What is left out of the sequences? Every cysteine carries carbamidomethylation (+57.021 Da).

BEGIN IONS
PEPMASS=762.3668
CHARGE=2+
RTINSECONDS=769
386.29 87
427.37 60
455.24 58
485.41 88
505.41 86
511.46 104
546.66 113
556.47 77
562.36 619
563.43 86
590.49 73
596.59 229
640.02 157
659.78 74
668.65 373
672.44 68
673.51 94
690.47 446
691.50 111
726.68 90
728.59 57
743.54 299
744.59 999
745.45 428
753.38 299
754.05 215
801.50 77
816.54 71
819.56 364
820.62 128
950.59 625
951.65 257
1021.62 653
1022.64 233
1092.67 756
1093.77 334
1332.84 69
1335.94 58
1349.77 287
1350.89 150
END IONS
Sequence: GMGSVAAMEKGSKDR
Certainty: 99%
Lower-ranked matches: none close
Mods: none | Chemical formula: C60H106N20O22S2 | Calculated monoisotopic mass: 1522.7232 Da | Error: -2.7 ppm | Share of listed intensity explained: 73% | Bond coverage: 11 of 14 | Source protein: Inosine-5'-monophosphate dehydrogenase (guaB, P21879) | Protein positions: 390-404
Fragment assignments:
| m/z | ion |
|---|---|
| 505.41 | y4 |
| 562.36 | y5 |
| 690.47 | y6 |
| 819.56 | y7 |
| 950.59 | y8 |
| 1021.62 | y9 |
| 511.46 | y9^2+ |
| 1092.67 | y10 |
| 596.59 | y11^2+ |
| 640.02 | y12^2+ |
| 1335.94 | y13 |
| 668.65 | y13^2+ |
| 1349.77 | b14 |
| 672.44 | y6-18 |
| 673.51 | y6-17 |
| 801.50 | y7-18 |
| 485.41 | b6-18 |
| 556.47 | b7-18 |
| 816.54 | b9-18 |
| 1332.84 | b14-17 |
| 753.38 | precursor-18^2+ |
| 563.43 | y5 13C |
| 691.50 | y6 13C |
| 820.62 | y7 13C |
| 951.65 | y8 13C |
| 1022.64 | y9 13C |
| 1093.77 | y10 13C |
| 1350.89 | b14 13C |

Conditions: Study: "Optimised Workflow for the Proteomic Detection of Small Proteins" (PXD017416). The sample material stems from Bacillus subtilis subsp. subtilis str. 168. Sample conditions: strain: 168 trp+; material: cells (intracellular proteins); extract: Arg-C digest; method: LTQ Orbitrap Elite, CID. Note that fragmentation was by CID. Low-resolution MS/MS; allow 0.5 m/z on fragment masses.